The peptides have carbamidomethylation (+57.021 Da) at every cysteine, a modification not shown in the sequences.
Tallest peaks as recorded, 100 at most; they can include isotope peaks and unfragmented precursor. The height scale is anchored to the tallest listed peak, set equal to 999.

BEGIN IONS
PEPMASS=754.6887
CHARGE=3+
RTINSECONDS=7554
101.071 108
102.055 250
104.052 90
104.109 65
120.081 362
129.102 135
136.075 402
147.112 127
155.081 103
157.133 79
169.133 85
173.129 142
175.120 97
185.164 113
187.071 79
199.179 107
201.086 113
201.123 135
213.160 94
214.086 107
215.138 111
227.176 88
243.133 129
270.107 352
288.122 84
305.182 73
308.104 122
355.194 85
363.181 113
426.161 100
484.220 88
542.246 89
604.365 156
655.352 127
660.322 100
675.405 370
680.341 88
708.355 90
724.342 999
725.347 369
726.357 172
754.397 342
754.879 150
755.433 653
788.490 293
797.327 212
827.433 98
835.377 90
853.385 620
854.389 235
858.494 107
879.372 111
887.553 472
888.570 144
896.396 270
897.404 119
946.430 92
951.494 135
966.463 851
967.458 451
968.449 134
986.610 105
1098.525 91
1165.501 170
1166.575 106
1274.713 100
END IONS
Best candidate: FCFNDLVAESIIEPYTMGR
Probability: 99%
Formula: C101H152N24O31S2 | Mass error: -2.4 ppm | Intensity explained: 55% | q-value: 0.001 | Neutral mass: 2261.044 Da
Ion assignments:
Imm-E	102.055
Imm-M	104.052
Imm-F	120.081
Imm-Y	136.075
SI-CO internal	173.129
y1	175.120
LV-CO internal	185.164
II-CO internal	199.179
AE internal	201.086
SI internal	201.123
LV internal	213.160
IE-CO internal	215.138
II internal	227.176
IE internal	243.133
b2	308.104
y3	363.181
y6	724.342
y6 isotope	725.347
b6	797.327
y7-H2O	835.377
y7	853.385
y7 isotope	854.389
b7-NH3	879.372
b7	896.396
b7 isotope	897.404
y8	966.463
y8 isotope	967.458
b10-H2O	1165.501
y10	1166.575
Further peaks fit a co-eluting peptide: QADGAVLATYGETVVLATVVSAK/3 at m/z 755.08, with y1 147.112, y3 305.182, y6 604.365, y7 675.405, y8 788.490, y9 887.553

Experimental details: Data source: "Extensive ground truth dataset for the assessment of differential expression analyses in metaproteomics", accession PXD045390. For digestion, trypsin was used. MS/MS on Orbitrap Exploris 480, fragmentation by HCD.